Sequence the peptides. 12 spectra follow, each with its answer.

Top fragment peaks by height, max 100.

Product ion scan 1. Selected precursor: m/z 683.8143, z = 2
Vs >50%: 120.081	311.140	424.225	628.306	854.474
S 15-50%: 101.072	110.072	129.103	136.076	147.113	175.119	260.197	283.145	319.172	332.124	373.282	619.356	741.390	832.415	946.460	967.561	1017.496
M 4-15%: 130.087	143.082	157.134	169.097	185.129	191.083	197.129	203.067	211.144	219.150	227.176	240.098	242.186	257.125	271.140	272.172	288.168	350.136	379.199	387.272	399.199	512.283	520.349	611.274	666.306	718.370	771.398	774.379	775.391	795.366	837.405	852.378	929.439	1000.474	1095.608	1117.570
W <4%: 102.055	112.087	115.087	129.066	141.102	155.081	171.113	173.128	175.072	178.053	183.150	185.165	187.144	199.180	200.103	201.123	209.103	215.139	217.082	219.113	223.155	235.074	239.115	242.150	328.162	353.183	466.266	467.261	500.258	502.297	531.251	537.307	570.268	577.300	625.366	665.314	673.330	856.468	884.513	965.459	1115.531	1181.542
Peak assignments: 175.119 y1, 387.272 y3, 502.297 y4, 718.370 y6, 775.391 y7, 832.415 y8, 946.460 y9, 1017.496 y10, 203.067 b2, 350.136 b3, 379.199 y7-H2O(2+), 929.439 y9-NH3, 1000.474 y10-NH3, 332.124 b3-H2O, 175.072 a2, 102.055 imm. E, 112.087 imm. R-NH3, 120.081 imm. F
Call: DSFANGGSEDVLR (confidence 99%)
Modified residues: none
Monoisotopic mass: 1365.6161 Da
Error: -1.5 ppm
Precursor neutral mass: 1365.614 Da

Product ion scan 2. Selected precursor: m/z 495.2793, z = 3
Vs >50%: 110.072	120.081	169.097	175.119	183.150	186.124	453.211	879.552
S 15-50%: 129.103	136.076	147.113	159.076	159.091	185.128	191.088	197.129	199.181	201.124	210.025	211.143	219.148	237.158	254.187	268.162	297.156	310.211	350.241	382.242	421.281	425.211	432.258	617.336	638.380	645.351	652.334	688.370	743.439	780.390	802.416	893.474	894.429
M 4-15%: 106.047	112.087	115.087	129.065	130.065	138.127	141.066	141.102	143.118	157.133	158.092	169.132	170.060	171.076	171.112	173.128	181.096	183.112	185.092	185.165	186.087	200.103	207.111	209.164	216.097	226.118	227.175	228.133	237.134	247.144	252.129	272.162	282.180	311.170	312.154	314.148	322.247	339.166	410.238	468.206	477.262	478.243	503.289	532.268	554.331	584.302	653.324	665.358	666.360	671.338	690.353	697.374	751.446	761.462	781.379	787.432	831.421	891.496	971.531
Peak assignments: 175.119 y1, 432.258 y4, 503.289 y5, 617.336 y6, 688.370 y7, 787.432 y8, 186.087 b2, 584.302 b6, 671.338 y7-NH3, 339.166 b4-NH3, 468.206 b5-NH3, 158.092 a2, 112.087 imm. R-NH3
Call: QGAVEVLVANAGVTR (confidence 90%)
Modified residues: none
Monoisotopic mass: 1482.8154 Da
Error: +0.4 ppm
Precursor neutral mass: 1482.816 Da

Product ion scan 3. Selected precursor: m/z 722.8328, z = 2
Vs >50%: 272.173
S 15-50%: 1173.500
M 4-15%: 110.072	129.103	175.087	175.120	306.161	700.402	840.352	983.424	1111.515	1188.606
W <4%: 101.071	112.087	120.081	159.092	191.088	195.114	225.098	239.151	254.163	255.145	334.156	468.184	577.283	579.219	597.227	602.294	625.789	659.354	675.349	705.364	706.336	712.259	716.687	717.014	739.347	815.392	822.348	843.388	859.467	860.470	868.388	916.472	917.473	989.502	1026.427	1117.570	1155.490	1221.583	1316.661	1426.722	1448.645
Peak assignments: 175.120 y1, 272.173 y2, 602.294 y5, 739.347 y6, 868.388 y7, 983.424 y8, 1111.515 y9, 334.156 b2, 577.283 b4, 843.388 b6, 1173.500 b9, 254.163 y2-H2O, 255.145 y2-NH3, 1155.490 b9-H2O, 306.161 a2, 815.392 a6, 225.098 internal-HS, 468.184 internal-HSQD, 101.071 imm. Q, 110.072 imm. H, 112.087 imm. R-NH3, 120.081 imm. F, 159.092 imm. W
Call: FWKDEHSQDPR (confidence 99%)
Modified residues: none
Monoisotopic mass: 1443.6531 Da
Error: -1.4 ppm
Precursor neutral mass: 1443.651 Da

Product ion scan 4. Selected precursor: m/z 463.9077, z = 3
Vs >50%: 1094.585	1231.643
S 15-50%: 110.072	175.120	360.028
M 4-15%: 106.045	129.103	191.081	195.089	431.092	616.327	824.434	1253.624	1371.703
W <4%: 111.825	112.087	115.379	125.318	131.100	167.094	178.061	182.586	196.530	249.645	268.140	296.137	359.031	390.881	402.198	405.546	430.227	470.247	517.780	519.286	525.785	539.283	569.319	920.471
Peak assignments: 175.120 y1, 470.247 y4, 569.319 y5, 824.434 y8, 519.286 y10(2+), 1094.585 y11, 1231.643 y12, 616.327 y12(2+), 430.227 y13(3+), 296.137 b3, 920.471 b10, 539.283 y11-NH3(2+), 402.198 b9-H2O(2+), 268.140 a3, 167.094 internal-GH-CO, 195.089 internal-GH, 110.072 imm. H, 112.087 imm. R-NH3
Call: TGHGGRPGTVTGHR (confidence 99%)
Modified residues: none
Monoisotopic mass: 1388.7021 Da
Error: -0.6 ppm
Precursor neutral mass: 1388.701 Da

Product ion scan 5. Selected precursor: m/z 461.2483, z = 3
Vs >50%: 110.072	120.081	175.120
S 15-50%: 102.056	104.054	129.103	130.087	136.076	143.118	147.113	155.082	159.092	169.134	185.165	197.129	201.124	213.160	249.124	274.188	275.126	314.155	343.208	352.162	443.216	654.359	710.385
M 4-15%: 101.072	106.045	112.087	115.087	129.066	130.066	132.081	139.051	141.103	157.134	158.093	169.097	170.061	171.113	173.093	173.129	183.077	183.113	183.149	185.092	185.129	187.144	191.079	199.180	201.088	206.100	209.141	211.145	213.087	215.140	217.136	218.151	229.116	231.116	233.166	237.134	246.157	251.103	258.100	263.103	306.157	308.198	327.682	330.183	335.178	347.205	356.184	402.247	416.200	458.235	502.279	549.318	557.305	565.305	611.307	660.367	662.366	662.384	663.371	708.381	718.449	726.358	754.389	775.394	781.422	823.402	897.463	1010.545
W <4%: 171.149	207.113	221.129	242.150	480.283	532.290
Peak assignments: 175.120 y1, 246.157 y2, 343.208 y3, 458.235 y4, 557.305 y5, 654.359 y6, 327.682 y6(2+), 201.088 b2, 158.093 y1-NH3, 183.077 b2-H2O, 611.307 b6-H2O, 102.056 a1, 173.093 a2, 112.087 imm. R-NH3
Call: EALLDSVPVDPAR (confidence 99%)
Modified residues: none
Monoisotopic mass: 1380.7249 Da
Error: -1.3 ppm
Precursor neutral mass: 1380.723 Da

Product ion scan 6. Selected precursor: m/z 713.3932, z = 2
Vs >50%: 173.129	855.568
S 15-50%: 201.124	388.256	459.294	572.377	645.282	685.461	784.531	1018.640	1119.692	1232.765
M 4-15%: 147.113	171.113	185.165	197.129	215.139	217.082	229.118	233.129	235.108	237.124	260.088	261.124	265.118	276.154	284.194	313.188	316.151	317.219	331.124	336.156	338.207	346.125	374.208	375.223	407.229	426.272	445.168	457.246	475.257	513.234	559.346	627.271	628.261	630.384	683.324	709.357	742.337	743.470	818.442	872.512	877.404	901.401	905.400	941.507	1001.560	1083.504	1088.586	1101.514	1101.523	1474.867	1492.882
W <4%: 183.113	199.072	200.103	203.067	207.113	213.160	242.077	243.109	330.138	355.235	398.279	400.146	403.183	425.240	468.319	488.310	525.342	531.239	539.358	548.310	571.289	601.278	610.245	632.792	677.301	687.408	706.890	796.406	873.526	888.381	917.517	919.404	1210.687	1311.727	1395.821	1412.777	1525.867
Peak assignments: 147.113 y1, 276.154 y2, 375.223 y3, 488.310 y4, 559.346 y5, 630.384 y6, 743.470 y7, 872.512 y8, 1001.560 y9, 1088.586 y10, 338.207 b3, 425.240 b4, 683.324 b6, 796.406 b7, 207.113 b2-H2O, 407.229 b4-H2O, 197.129 a2
Call: [Gln->pyro-Glu]-QIISEELAAIVEK (confidence 90%)
Modified residues: cyclisation to pyroglutamate on the N-terminus
Monoisotopic mass: 1424.7763 Da
Error: -3.1 ppm
Precursor neutral mass: 1424.772 Da

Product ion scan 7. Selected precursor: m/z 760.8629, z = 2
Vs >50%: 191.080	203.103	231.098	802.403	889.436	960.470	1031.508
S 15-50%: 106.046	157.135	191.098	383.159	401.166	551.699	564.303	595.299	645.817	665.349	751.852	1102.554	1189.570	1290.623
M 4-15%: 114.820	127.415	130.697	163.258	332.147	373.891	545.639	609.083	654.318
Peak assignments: 564.303 y6, 665.349 y7, 802.403 y8, 889.436 y9, 960.470 y10, 1031.508 y11, 1102.554 y12, 1189.570 y13, 595.299 y13(2+), 1290.623 y14, 645.817 y14(2+), 231.098 b2, 332.147 b3, 401.166 b4-H2O, 203.103 a2, 751.852 precursor-H2O(2+)
Call: TETSAAASHTATTGSK (confidence 99%)
Modified residues: none
Monoisotopic mass: 1519.7114 Da
Error: -0.1 ppm
Precursor neutral mass: 1519.711 Da

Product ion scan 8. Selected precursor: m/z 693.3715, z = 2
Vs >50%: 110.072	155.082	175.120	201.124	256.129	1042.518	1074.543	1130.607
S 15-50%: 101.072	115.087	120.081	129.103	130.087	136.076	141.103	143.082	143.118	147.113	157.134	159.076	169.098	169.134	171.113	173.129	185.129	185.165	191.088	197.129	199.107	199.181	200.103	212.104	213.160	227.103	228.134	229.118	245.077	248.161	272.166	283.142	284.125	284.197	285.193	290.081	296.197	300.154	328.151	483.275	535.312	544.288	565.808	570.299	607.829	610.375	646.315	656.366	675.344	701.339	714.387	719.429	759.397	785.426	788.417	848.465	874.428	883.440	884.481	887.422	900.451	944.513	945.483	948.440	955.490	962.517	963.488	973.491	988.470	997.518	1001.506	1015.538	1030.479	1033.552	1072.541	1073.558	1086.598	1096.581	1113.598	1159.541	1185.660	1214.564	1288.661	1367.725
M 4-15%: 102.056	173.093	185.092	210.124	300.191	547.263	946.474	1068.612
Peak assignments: 175.120 y1, 544.288 y6, 714.387 y8, 785.426 y9, 900.451 y10, 1001.506 y11, 1072.541 y12, 201.124 b2, 883.440 y10-NH3, 296.197 b3-H2O, 173.129 a2
Call: ISLATDAGLGPSAGR (confidence 90%)
Modified residues: none
Monoisotopic mass: 1384.7310 Da
Error: -1.9 ppm
Precursor neutral mass: 1384.728 Da
Further peaks fit a co-eluting peptide: PGTPANEALSSLTK, 2+, precursor 693.37. Ions: 147.113 y1, 155.082 b2, 248.161 y2, 256.129 b3, 535.312 y5, 719.429 y7, 962.517 y9, 1033.552 y10, 1130.607 y11

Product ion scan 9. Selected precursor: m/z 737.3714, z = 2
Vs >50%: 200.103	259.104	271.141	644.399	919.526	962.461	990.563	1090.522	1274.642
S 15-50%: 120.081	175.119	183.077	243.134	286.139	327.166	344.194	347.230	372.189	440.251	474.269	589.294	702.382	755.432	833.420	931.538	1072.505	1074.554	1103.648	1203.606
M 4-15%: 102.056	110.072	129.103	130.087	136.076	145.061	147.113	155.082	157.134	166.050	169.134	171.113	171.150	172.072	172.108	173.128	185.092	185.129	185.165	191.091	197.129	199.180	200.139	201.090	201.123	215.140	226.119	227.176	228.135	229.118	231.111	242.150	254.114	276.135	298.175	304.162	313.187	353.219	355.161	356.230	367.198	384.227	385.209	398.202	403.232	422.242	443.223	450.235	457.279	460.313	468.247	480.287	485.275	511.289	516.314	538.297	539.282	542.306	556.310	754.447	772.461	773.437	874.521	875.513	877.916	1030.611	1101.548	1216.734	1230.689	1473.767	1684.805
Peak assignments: 175.119 y1, 304.162 y2, 403.232 y3, 474.269 y4, 589.294 y5, 702.382 y6, 833.420 y7, 962.461 y8, 1090.522 y9, 1203.606 y10, 1274.642 y11, 200.103 b2, 271.141 b3, 384.227 b4, 1072.505 y9-H2O, 183.077 b2-NH3, 254.114 b3-NH3, 367.198 b4-NH3, 172.108 a2, 356.230 a4, 286.139 internal-DAV, 313.187 internal-QAI, 102.056 imm. E
Call: AQAIQEMLDAVER (confidence 99%)
Modified residues: none
Monoisotopic mass: 1472.7293 Da
Error: -0.7 ppm
Precursor neutral mass: 1472.728 Da

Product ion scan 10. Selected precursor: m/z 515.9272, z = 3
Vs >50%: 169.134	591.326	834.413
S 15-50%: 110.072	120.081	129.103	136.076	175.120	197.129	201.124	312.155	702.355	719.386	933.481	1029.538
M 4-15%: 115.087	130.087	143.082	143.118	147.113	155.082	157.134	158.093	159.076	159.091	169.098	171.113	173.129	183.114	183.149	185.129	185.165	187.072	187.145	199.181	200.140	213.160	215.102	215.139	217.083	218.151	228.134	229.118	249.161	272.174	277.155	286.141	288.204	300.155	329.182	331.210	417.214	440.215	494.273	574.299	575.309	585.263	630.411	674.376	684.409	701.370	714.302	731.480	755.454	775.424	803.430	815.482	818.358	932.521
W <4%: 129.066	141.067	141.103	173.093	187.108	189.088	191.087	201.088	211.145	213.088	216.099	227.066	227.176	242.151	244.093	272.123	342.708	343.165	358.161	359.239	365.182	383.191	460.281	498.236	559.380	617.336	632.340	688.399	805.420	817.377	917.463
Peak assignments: 147.113 y1, 218.151 y2, 460.281 y4, 575.309 y5, 674.376 y6, 775.424 y7, 702.355 y13(2+), 143.082 b2, 272.123 b3, 129.103 y1-H2O, 130.087 y1-NH3, 200.140 y2-H2O, 201.124 y2-NH3, 329.182 y3-H2O, 115.087 a2
Call: AAEDGDVLTVDLEAK (confidence 90%)
Modified residues: none
Monoisotopic mass: 1544.7570 Da
Error: +1.8 ppm
Precursor neutral mass: 1544.760 Da

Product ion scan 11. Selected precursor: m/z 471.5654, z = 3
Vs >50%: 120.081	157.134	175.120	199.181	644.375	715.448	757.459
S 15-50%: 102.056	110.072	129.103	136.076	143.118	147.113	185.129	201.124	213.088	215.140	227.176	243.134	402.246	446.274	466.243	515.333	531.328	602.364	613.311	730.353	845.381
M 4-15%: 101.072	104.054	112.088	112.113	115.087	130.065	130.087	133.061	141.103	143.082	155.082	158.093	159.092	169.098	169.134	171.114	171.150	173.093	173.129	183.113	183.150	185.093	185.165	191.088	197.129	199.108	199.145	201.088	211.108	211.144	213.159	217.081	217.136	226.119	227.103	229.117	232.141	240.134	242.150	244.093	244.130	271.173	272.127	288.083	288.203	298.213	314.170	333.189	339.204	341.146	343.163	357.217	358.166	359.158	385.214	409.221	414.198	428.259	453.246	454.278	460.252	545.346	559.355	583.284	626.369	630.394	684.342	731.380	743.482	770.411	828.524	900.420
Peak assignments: 175.120 y1, 409.221 y3, 466.243 y4, 613.311 y5, 684.342 y6, 900.420 y8, 143.082 b2, 343.163 b4, 414.198 b5, 158.093 y1-NH3, 115.087 a2, 102.056 imm. E, 112.088 imm. R-NH3, 120.081 imm. F
Call: AAAEAVSEAFGFSR (confidence 90%)
Modified residues: none
Monoisotopic mass: 1411.6732 Da
Error: +0.8 ppm
Precursor neutral mass: 1411.674 Da

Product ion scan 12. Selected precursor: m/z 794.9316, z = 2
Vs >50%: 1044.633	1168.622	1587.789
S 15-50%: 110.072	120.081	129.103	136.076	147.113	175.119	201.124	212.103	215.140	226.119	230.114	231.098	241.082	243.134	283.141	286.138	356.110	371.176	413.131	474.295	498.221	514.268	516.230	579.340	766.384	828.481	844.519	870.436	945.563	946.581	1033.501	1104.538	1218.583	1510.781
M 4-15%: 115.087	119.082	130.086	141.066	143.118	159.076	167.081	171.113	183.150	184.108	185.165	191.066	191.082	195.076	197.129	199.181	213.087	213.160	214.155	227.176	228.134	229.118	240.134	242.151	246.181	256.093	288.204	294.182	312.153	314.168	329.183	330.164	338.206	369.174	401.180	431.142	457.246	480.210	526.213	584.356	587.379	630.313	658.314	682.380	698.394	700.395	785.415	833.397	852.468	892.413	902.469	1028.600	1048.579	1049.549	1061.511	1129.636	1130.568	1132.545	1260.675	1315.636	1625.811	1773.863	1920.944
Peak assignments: 175.119 y1, 288.204 y2, 584.356 y5, 828.481 y7, 1028.600 y9, 1129.636 y10, 1260.675 y11, 230.114 b2, 329.183 b3, 212.103 b2-H2O, 213.087 b2-NH3, 312.153 b3-NH3
Call: TQVMTTVLMPQAIR (confidence 90%)
Modified residues: none
Monoisotopic mass: 1587.8477 Da
Error: +0.6 ppm
Precursor neutral mass: 1587.849 Da
Further peaks fit a co-eluting peptide: EEDGIVTGTVIEVVK, 2+, precursor 794.43. Ions: 147.113 y1, 246.181 y2, 431.142 b4, 474.295 y4, 587.379 y5, 844.519 y8, 945.563 y9, 1044.633 y10

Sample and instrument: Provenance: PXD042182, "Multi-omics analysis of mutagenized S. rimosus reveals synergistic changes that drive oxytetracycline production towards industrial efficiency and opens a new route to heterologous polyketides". Taxon: Streptomyces rimosus subsp. rimosus. Glass-bead lysis in ammonium bicarbonate, trifluoroethanol, DTT/iodoacetamide, trypsin digestion, SepPak cleanup; nanoLC C18 67 min gradient on Q Exactive Plus, data-dependent top 10 HCD; MaxQuant label-free quantification. Enzymatic digestion was performed using trypsin. Peaks come from MaxQuant's processed lists, in which most multiply charged fragments are given as 1+.